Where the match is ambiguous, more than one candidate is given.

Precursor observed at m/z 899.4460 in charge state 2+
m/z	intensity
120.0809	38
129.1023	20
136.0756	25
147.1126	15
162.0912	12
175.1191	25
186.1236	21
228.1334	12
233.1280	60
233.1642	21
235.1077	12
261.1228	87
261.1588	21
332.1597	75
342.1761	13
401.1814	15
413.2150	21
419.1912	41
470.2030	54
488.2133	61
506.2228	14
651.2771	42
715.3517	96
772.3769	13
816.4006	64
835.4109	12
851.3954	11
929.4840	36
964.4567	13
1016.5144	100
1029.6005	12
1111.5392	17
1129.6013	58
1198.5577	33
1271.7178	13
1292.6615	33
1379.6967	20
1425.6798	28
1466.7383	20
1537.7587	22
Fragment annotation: 136.0756 Y immonium, 162.0912 a1+, 175.1191 y1+, 233.1280 a2+, 261.1228 b2+, 332.1597 b3+, 401.1814 b4-H2O+, 419.1912 b4+, 488.2133 b5-H2O+, 506.2228 b5+, 651.2771 b6-H2O+, 715.3517 y5+, 816.4006 y6+, 851.3954 b8-H2O+, 929.4840 y7+, 1016.5144 y8+, 1129.6013 y9+, 1292.6615 y10+, 1379.6967 y11+, 1466.7383 y12+, 1537.7587 y13+
ID: [+26.0157]-YAASSYLSLTPEQWR
Certainty: high
Modified residues: an acetaldehyde adduct on the N-terminus; Theoretical neutral mass: 1796.8733 Da; Precursor mass error: +2.3 ppm; Bond coverage: 10 of 14; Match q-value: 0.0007; Protein: Immunoglobulin lambda-like polypeptide 1 (IGLL1, P15814); Protein positions: 173-187; Taxon: Homo sapiens; Order taken from the database: Y1-A2, P11-W14

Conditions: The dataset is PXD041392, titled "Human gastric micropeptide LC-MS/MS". Source species: Homo sapiens. Conditions of this sample: extract: 3-10 kDa ultrafiltration fraction. The enzyme used for digestion was trypsin. Mass spectrometer Orbitrap Fusion Lumos, fragmentation HCD.